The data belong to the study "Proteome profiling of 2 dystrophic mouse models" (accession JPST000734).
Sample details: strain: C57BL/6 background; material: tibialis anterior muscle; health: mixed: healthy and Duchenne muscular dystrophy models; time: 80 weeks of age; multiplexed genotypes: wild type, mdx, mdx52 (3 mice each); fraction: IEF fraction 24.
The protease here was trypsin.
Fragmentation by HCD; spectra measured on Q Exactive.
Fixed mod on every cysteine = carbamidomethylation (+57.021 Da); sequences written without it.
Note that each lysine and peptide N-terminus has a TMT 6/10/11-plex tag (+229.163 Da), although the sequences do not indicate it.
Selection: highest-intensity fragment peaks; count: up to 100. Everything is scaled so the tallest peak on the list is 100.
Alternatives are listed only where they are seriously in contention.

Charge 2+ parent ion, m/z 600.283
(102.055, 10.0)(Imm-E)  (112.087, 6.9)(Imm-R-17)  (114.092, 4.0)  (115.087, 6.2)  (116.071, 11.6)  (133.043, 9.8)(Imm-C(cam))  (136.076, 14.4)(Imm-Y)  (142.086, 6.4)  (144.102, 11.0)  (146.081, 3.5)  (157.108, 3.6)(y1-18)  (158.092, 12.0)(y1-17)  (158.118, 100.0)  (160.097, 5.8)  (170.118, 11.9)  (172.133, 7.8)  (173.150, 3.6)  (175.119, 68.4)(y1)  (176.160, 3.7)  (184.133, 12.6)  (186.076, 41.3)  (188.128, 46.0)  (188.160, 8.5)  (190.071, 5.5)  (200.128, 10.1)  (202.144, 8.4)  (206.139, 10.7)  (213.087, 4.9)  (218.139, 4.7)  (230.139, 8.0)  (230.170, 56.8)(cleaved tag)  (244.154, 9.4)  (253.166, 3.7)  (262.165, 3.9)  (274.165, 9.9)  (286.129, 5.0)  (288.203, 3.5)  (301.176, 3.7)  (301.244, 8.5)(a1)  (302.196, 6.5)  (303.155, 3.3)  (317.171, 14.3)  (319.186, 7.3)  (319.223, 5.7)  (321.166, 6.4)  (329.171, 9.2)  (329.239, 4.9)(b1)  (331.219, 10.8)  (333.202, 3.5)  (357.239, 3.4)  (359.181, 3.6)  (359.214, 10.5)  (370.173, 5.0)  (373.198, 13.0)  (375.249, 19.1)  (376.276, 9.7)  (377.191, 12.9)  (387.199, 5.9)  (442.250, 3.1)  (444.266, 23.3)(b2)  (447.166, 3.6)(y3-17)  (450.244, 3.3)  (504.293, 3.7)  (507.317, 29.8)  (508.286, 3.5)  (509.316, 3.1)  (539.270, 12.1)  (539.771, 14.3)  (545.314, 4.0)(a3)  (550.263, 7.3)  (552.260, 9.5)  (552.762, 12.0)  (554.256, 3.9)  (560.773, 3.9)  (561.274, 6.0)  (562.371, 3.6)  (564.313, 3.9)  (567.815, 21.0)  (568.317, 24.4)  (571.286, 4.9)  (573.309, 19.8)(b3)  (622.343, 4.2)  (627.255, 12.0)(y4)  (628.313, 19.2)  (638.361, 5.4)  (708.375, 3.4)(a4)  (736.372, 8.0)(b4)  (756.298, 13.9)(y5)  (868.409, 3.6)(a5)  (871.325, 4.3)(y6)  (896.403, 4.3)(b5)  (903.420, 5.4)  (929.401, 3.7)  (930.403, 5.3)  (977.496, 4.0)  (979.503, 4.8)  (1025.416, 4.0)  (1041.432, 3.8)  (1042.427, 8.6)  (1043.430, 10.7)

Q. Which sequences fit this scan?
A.
1) VDEYCER (0.99)

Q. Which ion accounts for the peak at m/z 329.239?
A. For m/z 329.239, the assignment is b1: the first residue (V), charge 1+.

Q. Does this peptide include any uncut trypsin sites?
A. Count: 0.

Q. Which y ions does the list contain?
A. y1, y4, y5 and y6.

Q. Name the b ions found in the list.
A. b1, b2, b3, b4 and b5.